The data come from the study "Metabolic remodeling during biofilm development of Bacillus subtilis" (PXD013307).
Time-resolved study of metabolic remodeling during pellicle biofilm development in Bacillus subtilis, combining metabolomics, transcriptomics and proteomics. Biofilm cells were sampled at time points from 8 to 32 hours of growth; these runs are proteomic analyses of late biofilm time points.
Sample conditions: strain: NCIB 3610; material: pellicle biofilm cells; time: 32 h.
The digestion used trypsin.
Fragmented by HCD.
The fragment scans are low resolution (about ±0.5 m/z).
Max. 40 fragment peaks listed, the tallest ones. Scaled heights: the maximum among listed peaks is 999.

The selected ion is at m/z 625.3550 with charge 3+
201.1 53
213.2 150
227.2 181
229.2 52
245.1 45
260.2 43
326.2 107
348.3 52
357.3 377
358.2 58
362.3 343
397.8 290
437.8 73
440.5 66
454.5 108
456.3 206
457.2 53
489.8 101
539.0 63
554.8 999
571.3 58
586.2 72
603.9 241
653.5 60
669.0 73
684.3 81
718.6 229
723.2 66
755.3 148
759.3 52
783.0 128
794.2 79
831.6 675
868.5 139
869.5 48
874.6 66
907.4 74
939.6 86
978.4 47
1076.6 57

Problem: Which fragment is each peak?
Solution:
213.2: b2
260.2: y2
357.3: y3
358.2: y3 13C
456.3: y4
457.2: y4 13C
539.0: y10²⁺
554.8: y15³⁺
571.3: y5
669.0: y12²⁺
684.3: y6
718.6: y13²⁺
755.3: y7
759.3: b14²⁺
783.0: y14²⁺
831.6: y15²⁺
868.5: y8
869.5: y8 13C
939.6: y9
1076.6: y10

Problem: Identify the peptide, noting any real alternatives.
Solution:
- LVPEVMEHALALDVPLK (firm)

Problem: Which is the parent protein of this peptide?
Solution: DNA polymerase I (polA, O34996), residues 851 to 867.

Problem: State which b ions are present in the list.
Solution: b2 and b14.

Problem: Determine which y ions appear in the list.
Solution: y2, y3, y4, y5, y6, y7, y8, y9, y10, y12, y13, y14 and y15.

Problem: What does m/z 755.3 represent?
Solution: Peak at m/z 755.3, assigned y7: the last 7 residues (ALDVPLK), charge 1+.